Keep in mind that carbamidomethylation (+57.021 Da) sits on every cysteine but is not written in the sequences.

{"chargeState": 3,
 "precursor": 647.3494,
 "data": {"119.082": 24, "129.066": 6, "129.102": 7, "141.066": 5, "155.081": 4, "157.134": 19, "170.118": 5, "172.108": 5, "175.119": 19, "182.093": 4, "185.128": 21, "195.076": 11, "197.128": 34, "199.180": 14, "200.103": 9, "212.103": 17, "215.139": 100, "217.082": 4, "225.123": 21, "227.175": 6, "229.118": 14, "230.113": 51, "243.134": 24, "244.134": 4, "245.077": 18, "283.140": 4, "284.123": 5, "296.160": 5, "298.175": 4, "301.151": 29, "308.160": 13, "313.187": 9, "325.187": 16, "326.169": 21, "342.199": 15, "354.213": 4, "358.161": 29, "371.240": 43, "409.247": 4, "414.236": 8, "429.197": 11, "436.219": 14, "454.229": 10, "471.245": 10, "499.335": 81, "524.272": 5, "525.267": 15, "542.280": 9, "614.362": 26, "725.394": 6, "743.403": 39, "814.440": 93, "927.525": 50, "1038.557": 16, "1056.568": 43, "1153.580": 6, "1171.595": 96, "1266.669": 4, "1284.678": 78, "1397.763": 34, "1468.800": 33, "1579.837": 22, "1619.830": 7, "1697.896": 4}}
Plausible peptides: {"ELTQALLDELAEDKPVR": "very high"}
Modified residues: none
Monoisotopic mass: 1939.0262 Da
Precursor error: +0.1 ppm
Explained intensity: 88%
Bond coverage: 13 of 16
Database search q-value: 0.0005
Precursor neutral mass: 1939.026 Da
Residues whose order the peaks leave open: E1-L2, T3-Q4, P15-V16
Annotation:
157.134	int AL-CO
172.108	int QA-CO
175.119	y1
185.128	int AL
197.128	int PV
199.180	int LL-CO
200.103	int QA
212.103	int TQ-H2O
215.139	a2
217.082	int DE-CO
225.123	b2-H2O
227.175	int LL
229.118	int LD
230.113	int TQ
243.134	b2
245.077	int DE
283.140	int TQA-H2O
301.151	int TQA
313.187	int QAL
326.169	b3-H2O
354.213	y3-NH3
358.161	int LDE
371.240	y3
414.236	int LTQA
429.197	int DELA
454.229	b4-H2O
471.245	int LLDE
499.335	y4
525.267	b5-H2O
614.362	y5
725.394	y6-H2O
743.403	y6
814.440	y7
927.525	y8
1038.557	y9-H2O
1056.568	y9
1153.580	y10-H2O
1171.595	y10
1266.669	y11-H2O
1284.678	y11
1397.763	y12
1468.800	y13
1579.837	y14-NH3
1697.896	y15

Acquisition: The study's record names Spodoptera frugiperda and Trichoplusia ni. Digestion protease: trypsin. Fragments with a clear isotope pattern were recalculated as singly charged ions.